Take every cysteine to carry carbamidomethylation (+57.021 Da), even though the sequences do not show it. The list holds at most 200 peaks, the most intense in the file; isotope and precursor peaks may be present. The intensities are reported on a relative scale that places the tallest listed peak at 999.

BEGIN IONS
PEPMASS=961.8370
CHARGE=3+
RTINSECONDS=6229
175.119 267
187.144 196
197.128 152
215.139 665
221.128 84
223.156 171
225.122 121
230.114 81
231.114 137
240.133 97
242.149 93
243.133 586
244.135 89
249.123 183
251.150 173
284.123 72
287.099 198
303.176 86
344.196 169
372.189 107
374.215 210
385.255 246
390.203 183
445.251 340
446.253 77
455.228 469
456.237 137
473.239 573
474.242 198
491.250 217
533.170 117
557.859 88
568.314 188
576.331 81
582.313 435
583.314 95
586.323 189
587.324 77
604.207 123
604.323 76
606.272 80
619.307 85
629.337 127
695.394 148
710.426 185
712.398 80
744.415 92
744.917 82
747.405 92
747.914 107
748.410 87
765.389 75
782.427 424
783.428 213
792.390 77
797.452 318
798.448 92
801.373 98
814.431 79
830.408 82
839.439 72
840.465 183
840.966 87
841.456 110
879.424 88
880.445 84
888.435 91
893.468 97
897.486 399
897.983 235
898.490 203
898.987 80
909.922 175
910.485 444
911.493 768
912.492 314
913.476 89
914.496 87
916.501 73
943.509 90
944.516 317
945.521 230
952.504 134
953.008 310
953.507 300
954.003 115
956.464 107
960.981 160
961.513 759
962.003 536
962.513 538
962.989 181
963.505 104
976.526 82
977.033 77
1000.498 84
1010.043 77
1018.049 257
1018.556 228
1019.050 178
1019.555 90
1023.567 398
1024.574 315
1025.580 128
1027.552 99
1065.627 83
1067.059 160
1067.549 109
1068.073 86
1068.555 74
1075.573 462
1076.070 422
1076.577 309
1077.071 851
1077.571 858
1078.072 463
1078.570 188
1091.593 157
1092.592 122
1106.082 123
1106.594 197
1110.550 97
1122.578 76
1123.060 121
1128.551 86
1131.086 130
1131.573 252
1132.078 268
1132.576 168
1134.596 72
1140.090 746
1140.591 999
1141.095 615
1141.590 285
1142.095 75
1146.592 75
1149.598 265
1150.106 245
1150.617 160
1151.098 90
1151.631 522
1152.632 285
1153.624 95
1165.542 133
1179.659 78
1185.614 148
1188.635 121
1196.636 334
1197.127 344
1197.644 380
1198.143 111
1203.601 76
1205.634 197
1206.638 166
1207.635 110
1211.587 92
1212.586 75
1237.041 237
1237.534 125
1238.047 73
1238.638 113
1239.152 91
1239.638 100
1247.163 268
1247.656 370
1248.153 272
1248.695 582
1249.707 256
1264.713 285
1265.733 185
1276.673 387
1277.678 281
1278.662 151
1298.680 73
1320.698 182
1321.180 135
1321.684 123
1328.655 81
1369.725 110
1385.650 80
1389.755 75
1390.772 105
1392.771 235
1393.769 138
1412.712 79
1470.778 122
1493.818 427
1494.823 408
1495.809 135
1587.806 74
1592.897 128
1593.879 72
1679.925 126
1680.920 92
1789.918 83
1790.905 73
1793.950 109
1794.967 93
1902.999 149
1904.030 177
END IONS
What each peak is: 175.119 y1; 215.139 a2; 221.128 internal-FT-CO; 223.156 internal-LH-CO; 225.122 b2-H2O; 230.114 internal-TQ; 231.114 internal-FT-H2O; 242.149 internal-LQ; 243.133 b2; 244.135 b2 isotope; 249.123 internal-FT; 251.150 internal-LH; 303.176 y2; 372.189 b3-H2O; 374.215 y3; 390.203 b3; 445.251 y4; 446.253 y4 isotope; 473.239 b4-H2O; 474.242 b4-H2O isotope; 491.250 b4; 582.313 y5; 583.314 y5 isotope; 586.323 b5-H2O; 587.324 b5-H2O isotope; 695.394 y6; 747.405 y13²⁺; 782.427 y7; 783.428 y7 isotope; 840.465 y15²⁺; 840.966 y15²⁺ isotope; 893.468 y8-NH3; 897.486 y16²⁺; 897.983 y16²⁺ isotope; 898.490 y16²⁺ 2nd isotope; 898.987 y16²⁺ 3rd isotope; 910.485 y8; 911.493 y8 isotope; 912.492 y8 2nd isotope; 952.504 y17-H2O²⁺; 953.008 y17-NH3²⁺; 953.507 y17-NH3²⁺ isotope; 954.003 y17-NH3²⁺ 2nd isotope; 1018.049 y18²⁺; 1018.556 y18²⁺ isotope; 1019.050 y18²⁺ 2nd isotope; 1019.555 y18²⁺ 3rd isotope; 1023.567 y9; 1024.574 y9 isotope; 1025.580 y9 2nd isotope; 1067.059 y19-NH3²⁺; 1075.573 y19²⁺; 1076.070 y19²⁺ isotope; 1076.577 y19²⁺ 2nd isotope; 1131.086 y20-H2O²⁺; 1131.573 y20-NH3²⁺; 1132.078 y20-NH3²⁺ isotope; 1132.576 y20-NH3²⁺ 2nd isotope; 1134.596 y10-NH3; 1140.090 y20²⁺; 1140.591 y20²⁺ isotope; 1141.095 y20²⁺ 2nd isotope; 1141.590 y20²⁺ 3rd isotope; 1151.631 y10; 1152.632 y10 isotope; 1196.636 y21²⁺; 1197.127 y21²⁺ isotope; 1203.601 b10; 1238.638 y22-NH3²⁺; 1247.163 y22²⁺; 1247.656 y22²⁺ isotope; 1248.153 y22²⁺ 2nd isotope; 1264.713 y11; 1320.698 y23²⁺; 1392.771 y12; 1393.769 y12 isotope; 1493.818 y13; 1494.823 y13 isotope; 1592.897 y14; 1679.925 y15; 1680.920 y15 isotope; 1793.950 y16; 1794.967 y16 isotope; 1904.030 y17-H2O
Best candidate: ELFTIEDLQNSVTQLQLQSLHAAQR via the M+1 peak (prob. 90%)
PTMs: none
Calculated monoisotopic mass: 2881.4934 Da
Share of listed intensity explained: 53%
Source protein: DNA excision repair protein ERCC-6-like (ERCC6L, Q2NKX8)
Location: 626-650
Observed mass: 2882.489 Da (M+1 peak)
Residues the ladder does not order: E1-L2, L8-Q9

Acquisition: The origin of the sample is Homo sapiens. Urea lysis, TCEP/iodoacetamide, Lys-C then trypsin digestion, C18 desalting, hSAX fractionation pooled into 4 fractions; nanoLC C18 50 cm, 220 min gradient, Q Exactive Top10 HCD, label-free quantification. The sample: strain: NB4; material: cells; medium: RPMI-1640; method: label-free nanoLC-MS/MS, Q Exactive, Top10 HCD. Proteolysis was carried out with trypsin. Fragmentation = HCD.